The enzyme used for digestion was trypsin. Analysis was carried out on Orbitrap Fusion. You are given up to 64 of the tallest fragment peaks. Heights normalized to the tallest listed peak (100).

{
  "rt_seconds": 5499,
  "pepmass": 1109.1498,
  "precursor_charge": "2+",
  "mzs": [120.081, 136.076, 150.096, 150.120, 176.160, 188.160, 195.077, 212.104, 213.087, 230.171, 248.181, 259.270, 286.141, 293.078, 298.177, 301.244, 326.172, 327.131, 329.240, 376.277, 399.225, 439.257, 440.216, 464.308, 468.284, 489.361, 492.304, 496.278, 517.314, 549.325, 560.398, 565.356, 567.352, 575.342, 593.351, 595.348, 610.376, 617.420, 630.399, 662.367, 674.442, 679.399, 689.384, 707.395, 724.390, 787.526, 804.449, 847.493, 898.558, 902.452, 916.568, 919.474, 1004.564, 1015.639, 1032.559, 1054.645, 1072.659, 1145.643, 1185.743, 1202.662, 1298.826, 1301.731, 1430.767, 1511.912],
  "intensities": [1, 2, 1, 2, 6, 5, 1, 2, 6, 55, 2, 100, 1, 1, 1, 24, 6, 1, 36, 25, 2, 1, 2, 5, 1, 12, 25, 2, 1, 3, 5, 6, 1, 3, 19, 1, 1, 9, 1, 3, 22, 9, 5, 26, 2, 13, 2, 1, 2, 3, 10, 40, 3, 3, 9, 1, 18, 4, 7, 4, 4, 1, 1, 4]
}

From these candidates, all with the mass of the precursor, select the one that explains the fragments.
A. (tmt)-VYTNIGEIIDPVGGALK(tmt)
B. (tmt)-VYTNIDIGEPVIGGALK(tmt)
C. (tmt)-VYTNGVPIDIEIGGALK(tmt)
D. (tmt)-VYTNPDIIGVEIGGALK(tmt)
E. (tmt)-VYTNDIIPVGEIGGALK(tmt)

Best fit: D
Matched b and y fragment ions: 9 for A, 11 for B, 13 for C, 22 for D and 15 for E.

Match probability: 0.99
Peak labels: {"136.08": "immonium Y", "212.10": "internal NP", "213.09": "internal PD", "230.17": "tag ion", "286.14": "internal GVE", "301.24": "a1", "326.17": "internal PDI", "327.13": "internal NPD", "329.24": "b1", "376.28": "y1", "399.23": "internal DIIG", "439.26": "internal PDII", "440.22": "internal NPDI", "464.31": "a2", "489.36": "y2", "492.30": "b2", "496.28": "internal PDIIG", "560.40": "y3", "565.36": "a3", "575.34": "b3-18", "593.35": "b3", "595.35": "internal PDIIGV", "617.42": "y4", "674.44": "y5", "679.40": "a4", "689.38": "b4-18", "707.40": "b4", "787.53": "y6", "804.45": "b5", "898.56": "y7-18", "902.45": "b6-17", "916.57": "y7", "919.47": "b6", "1004.56": "a7", "1015.64": "y8", "1032.56": "b7", "1054.65": "y9-18", "1072.66": "y9", "1145.64": "b8", "1185.74": "y10", "1202.66": "b9", "1298.83": "y11", "1301.73": "b10", "1430.77": "b11"}